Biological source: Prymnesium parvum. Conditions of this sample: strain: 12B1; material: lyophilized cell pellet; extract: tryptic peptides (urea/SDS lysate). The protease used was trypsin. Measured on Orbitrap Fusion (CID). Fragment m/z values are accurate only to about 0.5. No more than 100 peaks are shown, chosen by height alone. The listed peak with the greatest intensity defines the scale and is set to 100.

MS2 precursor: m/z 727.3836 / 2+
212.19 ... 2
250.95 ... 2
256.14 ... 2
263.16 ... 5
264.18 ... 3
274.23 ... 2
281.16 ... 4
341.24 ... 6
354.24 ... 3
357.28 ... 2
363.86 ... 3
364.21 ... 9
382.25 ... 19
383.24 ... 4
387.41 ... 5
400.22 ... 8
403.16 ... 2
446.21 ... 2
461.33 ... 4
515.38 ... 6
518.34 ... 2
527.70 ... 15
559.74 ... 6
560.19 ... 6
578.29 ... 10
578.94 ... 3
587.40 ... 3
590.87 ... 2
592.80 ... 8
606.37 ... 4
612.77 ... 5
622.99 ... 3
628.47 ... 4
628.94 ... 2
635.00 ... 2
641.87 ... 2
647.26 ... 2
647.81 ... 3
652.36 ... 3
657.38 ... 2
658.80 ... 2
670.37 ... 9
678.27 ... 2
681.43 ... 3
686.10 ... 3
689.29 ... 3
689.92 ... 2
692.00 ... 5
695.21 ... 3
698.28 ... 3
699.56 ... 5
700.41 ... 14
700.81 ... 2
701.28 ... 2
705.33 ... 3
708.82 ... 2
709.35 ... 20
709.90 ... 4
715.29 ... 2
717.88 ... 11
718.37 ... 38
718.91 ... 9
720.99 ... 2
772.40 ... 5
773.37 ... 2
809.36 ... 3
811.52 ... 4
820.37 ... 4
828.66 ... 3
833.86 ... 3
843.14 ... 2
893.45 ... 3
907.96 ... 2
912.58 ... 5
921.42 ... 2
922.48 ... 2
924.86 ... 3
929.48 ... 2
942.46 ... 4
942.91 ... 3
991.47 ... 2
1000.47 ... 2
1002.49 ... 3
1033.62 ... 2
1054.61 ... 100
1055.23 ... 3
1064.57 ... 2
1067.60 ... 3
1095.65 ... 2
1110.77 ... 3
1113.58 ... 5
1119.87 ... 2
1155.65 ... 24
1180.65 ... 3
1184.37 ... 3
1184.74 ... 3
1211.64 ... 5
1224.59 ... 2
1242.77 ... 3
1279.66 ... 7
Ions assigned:
| m/z | ion |
|---|---|
| 274.23 | y2 +VR |
| 387.41 | y3 +L |
| 515.38 | y4 +Q |
| 628.47 | y5 +L |
| 699.56 | y6 +A |
| 1054.61 | y9 +PEE |
| 527.70 | y9++ |
| 1155.65 | y10 +T |
| 578.29 | y10++ |
| 1242.77 | y11 +S |
| 670.37 | y12++ +P |
| 212.19 | b2 +NP |
| 400.22 | b4 +ST |
| 1067.60 | b10 |
| 1180.65 | b11 +L |
| 1279.66 | b12 +V |
| 811.52 | y7-NH3 |
| 281.16 | b3-H2O |
| 382.25 | b4-H2O |
| 809.36 | b8-NH3 |
| 921.42 | b9-H2O |
| 718.37 | precursor-H2O++ |
Rank 1: NPSTPEEALQLVR
Estimated probability: 0.99
Modified residues: none
Formula: C62H104N18O22
Monoisotopic mass: 1452.7573 Da
Mass error: -3.2 ppm
Matched intensity: 49%
Backbone bonds with an ion: 10 of 12
From protein: LOV domain-containing protein (AB1Y20_009768, A0AB34K2J2)
Species: Prymnesium parvum
Residues whose order the peaks leave open: P5-E7